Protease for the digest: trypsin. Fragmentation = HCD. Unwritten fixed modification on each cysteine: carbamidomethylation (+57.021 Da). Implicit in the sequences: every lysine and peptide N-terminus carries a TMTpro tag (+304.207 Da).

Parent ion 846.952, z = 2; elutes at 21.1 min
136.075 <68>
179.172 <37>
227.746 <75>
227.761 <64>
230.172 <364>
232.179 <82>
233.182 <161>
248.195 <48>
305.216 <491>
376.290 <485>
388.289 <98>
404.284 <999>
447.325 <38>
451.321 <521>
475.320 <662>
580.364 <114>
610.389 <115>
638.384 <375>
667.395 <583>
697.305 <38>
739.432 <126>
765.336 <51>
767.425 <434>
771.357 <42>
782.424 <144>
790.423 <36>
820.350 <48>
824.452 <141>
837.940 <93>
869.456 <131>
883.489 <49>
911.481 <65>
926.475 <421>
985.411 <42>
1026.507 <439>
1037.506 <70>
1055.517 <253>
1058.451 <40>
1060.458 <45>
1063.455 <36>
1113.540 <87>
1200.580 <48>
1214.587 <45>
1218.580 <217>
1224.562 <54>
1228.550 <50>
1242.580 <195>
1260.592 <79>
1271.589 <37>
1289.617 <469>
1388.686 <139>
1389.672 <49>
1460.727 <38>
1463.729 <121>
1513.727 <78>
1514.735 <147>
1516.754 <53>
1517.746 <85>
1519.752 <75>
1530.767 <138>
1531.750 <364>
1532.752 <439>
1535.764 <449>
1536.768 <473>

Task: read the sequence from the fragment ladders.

The precursor appears at m/z 846.952 with charge 2+; its neutral mass is 1691.889 Da.

y series (read from the C-terminus; start 19.018, water plus a proton):
y1 451.321: +432.303 = K(+304.21)
y2 580.364: +129.043 = E
y3 667.395: +87.031 = S
y4 782.424: +115.029 = D
y5 869.456: +87.032 = S
y6 926.475: +57.019 = G
y7 1055.517: +129.042 = E
y8 1218.580: +163.063 = Y
y9 1289.617: +71.037 = A
Subtracting the last y ion from MH+: 403.28 = V with the terminal +304.21

Reading the b ions from the N-terminus, with a proton (1.007) as the start:
b1 404.284: +403.277 = V with the terminal +304.21
b2 475.320: +71.036 = A
b3 638.384: +163.064 = Y
b4 767.425: +129.041 = E
b5 824.452: +57.027 = G
b6 911.481: +87.029 = S
b7 1026.507: +115.026 = D
b8 1113.540: +87.033 = S
b9 1242.580: +129.040 = E
What remains between the final b ion and the whole peptide (MH+, less water)? 432.31 = K(+304.21)

Match: VAYEGSDSEK, calculated mass 1691.886 Da.

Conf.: 99%
Annotation:
  136.08 imm. Y
  305.22 intact tag
  376.29 a1
  404.28 b1
  447.33 a2
  451.32 y1
  475.32 b2
  580.36 y2
  610.39 a3
  638.38 b3
  667.40 y3
  739.43 a4
  767.43 b4
  782.42 y4
  824.45 b5
  837.94 precursor-H2O++
  869.46 y5
  883.49 a6
  911.48 b6
  926.48 y6
  1026.51 b7
  1037.51 y7-H2O
  1055.52 y7
  1113.54 b8
  1200.58 y8-H2O
  1214.59 a9
  1218.58 y8
  1224.56 b9-H2O
  1242.58 b9
  1289.62 y9